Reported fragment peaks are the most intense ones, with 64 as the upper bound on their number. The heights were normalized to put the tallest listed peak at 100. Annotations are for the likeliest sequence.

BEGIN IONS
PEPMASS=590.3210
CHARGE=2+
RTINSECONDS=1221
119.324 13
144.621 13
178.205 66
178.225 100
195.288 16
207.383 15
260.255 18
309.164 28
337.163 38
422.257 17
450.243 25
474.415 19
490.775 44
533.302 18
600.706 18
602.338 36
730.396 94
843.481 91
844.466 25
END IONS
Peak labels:
- 602.338: y5
- 730.396: y6 +Q
- 843.481: y7 +L
- 490.775: y8++ +H
- 337.163: b4
- 450.243: b5 +L
- 309.164: b7-H2O++
Suggested sequence: AGAHLQGGAK[+114.0429]R [0.90]
Modified residues: a diglycine remnant of ubiquitin on K10
Chemical formula: C48H82N20O15
Theoretical neutral mass: 1178.6269 Da
Matched intensity: 51%
Cleavages seen: 4 of 10
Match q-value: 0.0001
From protein: Glyceraldehyde-3-phosphate dehydrogenase (GAPDH, P04406)
Taxon: Homo sapiens
Measured neutral mass: 1178.627 Da

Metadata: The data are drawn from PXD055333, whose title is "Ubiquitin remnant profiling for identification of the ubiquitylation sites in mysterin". Taxon: Homo sapiens. Digest: trypsin. Fragmentation: HCD; instrument: Orbitrap Fusion Lumos.